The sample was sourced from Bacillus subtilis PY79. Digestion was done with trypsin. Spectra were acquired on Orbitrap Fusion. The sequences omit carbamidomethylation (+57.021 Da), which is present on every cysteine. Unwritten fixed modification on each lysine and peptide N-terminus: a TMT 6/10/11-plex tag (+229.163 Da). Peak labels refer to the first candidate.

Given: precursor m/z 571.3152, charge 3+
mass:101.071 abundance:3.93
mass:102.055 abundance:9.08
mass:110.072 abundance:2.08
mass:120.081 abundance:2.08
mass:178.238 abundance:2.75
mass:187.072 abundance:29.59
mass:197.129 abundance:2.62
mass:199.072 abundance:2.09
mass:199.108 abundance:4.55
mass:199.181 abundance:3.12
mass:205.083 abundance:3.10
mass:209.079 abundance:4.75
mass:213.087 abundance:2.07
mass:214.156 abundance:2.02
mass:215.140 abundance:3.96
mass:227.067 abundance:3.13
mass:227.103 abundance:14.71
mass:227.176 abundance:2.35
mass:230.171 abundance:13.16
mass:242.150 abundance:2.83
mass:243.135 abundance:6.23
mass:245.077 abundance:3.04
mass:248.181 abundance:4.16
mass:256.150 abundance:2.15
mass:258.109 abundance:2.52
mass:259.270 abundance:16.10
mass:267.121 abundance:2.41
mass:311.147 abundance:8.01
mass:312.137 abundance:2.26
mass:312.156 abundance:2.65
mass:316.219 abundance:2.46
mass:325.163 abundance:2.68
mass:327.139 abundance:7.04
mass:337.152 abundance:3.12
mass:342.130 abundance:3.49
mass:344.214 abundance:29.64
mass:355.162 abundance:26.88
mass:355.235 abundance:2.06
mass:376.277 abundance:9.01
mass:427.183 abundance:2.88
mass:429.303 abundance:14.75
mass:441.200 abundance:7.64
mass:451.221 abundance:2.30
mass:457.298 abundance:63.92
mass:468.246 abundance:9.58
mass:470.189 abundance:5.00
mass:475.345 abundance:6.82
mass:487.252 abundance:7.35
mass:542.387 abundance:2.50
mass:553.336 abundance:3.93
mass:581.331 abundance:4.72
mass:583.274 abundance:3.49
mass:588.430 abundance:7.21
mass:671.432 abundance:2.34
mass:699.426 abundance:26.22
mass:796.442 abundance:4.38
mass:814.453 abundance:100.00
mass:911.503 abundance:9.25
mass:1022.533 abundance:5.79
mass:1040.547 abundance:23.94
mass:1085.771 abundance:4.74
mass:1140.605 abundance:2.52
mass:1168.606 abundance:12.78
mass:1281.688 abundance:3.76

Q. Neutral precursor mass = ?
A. 1710.924 Da, calculated as (m/z − 1.00728) × 3.

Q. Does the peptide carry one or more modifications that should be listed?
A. The answer is no.

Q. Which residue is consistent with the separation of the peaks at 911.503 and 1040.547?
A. The distance between the peaks is 129.044, which fits the residue mass of glutamate (E), 129.043.

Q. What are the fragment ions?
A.
ion	m/z
imm Q	101.071
imm E	102.055
y2-18	187.072
internal PE-28	199.108
internal LL-28	199.181
y2	205.083
internal DP	213.087
internal QL-28	214.156
internal LE-28	215.140
internal ED-18	227.067
internal PE	227.103
internal LL	227.176
tag ion	230.171
internal QL	242.150
internal LE	243.135
internal ED	245.077
internal EQ	258.109
a1	316.219
internal PEQ-18	337.152
internal EDP	342.130
b1	344.214
internal PEQ	355.162
internal QLL	355.235
a2	429.303
b2	457.298
internal PEQL	468.246
internal DPEQ	470.189
a3	542.387
internal PEQLL	581.331
a4	671.432
b4	699.426
b5-18	796.442
b5	814.453
b6	911.503
b7-18	1022.533
b7	1040.547
a8	1140.605
b8	1168.606
b9	1281.688

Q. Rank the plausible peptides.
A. NLLEDPEQLLLEG [99%]

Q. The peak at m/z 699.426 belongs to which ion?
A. Identity of m/z 699.426: b4 - the first 4 residues (NLLE), charge 1+.

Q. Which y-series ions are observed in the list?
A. y2.

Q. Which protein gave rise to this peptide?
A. Dihydrolipoyllysine-residue succinyltransferase component of 2-oxoglutarate dehydrogenase complex (odhB, P16263), residues 405 to 417.

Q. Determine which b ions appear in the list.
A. b1, b2, b4, b5, b6, b7, b8 and b9.